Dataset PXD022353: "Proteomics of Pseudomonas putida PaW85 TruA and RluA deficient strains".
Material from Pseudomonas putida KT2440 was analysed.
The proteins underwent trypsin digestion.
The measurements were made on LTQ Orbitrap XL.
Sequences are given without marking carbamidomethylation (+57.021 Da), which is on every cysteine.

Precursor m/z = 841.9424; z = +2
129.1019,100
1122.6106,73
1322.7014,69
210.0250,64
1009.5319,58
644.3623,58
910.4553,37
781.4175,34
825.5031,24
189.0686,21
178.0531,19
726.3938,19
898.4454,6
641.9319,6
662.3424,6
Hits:
1. GMATSLLVEHPLTGEK (strong)
Elemental formula: C73H123N19O24S
Monoisotopic mass: 1681.8709 Da
Precursor mass error: -0.4 ppm
Share of listed intensity explained: 64%
Cleavages seen: 6 of 15
Source protein: Leucine--tRNA ligase (leuS, Q88DN1)
Protein's organism: Pseudomonas putida
Matched peaks:
129.1019  y1-H2O
189.0686  b2
644.3623  y6
781.4175  y7
910.4553  y8
1009.5319  y9
1122.6106  y10